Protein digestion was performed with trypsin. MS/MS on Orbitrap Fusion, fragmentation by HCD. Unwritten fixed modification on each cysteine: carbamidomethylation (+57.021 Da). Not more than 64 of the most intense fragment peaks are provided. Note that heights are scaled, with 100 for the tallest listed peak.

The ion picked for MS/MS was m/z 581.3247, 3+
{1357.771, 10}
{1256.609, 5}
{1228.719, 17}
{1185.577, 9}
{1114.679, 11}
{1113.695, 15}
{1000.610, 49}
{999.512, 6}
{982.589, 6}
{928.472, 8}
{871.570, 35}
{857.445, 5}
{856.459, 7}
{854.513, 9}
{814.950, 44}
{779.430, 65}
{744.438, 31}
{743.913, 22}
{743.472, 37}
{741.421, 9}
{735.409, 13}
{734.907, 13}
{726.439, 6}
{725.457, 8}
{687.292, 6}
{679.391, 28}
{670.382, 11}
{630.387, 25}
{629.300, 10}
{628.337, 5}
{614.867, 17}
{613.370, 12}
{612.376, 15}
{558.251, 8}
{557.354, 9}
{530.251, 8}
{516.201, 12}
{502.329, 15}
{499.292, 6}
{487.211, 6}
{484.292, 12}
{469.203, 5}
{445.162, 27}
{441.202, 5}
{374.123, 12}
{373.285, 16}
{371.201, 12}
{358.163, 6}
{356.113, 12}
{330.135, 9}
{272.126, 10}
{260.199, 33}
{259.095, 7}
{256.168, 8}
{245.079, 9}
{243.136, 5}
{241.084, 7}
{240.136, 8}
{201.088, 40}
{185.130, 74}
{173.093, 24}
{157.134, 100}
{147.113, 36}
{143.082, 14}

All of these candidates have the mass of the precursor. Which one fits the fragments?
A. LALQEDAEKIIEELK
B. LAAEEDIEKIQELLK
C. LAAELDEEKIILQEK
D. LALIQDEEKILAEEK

The peptide is LAAEEDIEKIQELLK (B). Matches among the b and y ions: 6 for A, 20 for B, 13 for C and 4 for D.

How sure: 0.99
Matched peaks: 143.082: internal AA, 147.113: y1+, 157.134: a2+, 173.093: internal AE-CO, 185.130: b2+, 201.088: internal AE, 241.084: internal EE-H2O, 243.136: internal IE, 245.079: internal ED, 256.168: b3+, 259.095: internal EE, 260.199: y2+, 272.126: internal AAE, 330.135: internal AEE, 356.113: internal EED-H2O, 358.163: internal EDI, 373.285: y3+, 374.123: internal EED, 445.162: internal AEED, 487.211: internal EEDI, 499.292: internal EKIQ, 502.329: y4+, 557.354: y9++, 612.376: y5-H2O+, 613.370: y5-NH3+, 614.867: y10++, 630.387: y5+, 670.382: y11-H2O++, 679.391: y11++, 725.457: y6-H2O+, 726.439: y6-NH3+, 734.907: y12-H2O++, 735.409: y12-H2O++ iso1, 743.472: y6+, 743.913: y12++, 779.430: y13++, 814.950: y14++, 871.570: y7+, 999.512: b9+, 1000.610: y8+, 1113.695: y9+, 1228.719: y10+, 1357.771: y11+